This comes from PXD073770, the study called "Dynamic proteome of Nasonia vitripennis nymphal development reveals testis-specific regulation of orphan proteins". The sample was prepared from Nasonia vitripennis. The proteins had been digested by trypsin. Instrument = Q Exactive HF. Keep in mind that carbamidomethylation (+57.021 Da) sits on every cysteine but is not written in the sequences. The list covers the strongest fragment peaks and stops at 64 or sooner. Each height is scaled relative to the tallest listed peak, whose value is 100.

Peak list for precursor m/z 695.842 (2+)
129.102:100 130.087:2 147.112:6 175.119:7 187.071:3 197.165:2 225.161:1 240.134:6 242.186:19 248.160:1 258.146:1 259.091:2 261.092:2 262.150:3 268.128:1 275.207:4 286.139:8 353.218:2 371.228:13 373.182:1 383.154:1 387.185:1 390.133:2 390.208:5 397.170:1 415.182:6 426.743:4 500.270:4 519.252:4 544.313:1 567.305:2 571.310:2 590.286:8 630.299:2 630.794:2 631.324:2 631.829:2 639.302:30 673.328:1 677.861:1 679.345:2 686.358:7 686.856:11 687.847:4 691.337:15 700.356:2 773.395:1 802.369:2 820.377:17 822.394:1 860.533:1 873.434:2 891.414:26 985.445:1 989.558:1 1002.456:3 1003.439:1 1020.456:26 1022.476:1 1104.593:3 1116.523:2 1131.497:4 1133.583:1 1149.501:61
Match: IKEEAETAEQSR
Posterior probability: 99%
Could also be: n/a
Matched intensity: 59%
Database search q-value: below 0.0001
Neutral mass: 1389.669 Da
Fragment annotation: y1 at 175.119, b2-NH3 at 225.161, int. KE-H2O at 240.134, b2 at 242.186, int. KE at 258.146, int. EE at 259.091, y2 at 262.150, b3-H2O at 353.218, b3 at 371.228, y3-NH3 at 373.182, int. KEE at 387.185, y3 at 390.208, b4 at 500.270, y4 at 519.252, b5 at 571.310, y5 at 590.286, y11-H2O 2+ at 630.299, y11-NH3 2+ at 630.794, y11 2+ at 639.302, y6-H2O at 673.328, y6 at 691.337, b6 at 700.356, y7-H2O at 802.369, y7 at 820.377, y8 at 891.414, y9-H2O at 1002.456, y9-NH3 at 1003.439, y9 at 1020.456, y10-H2O at 1131.497, y10 at 1149.501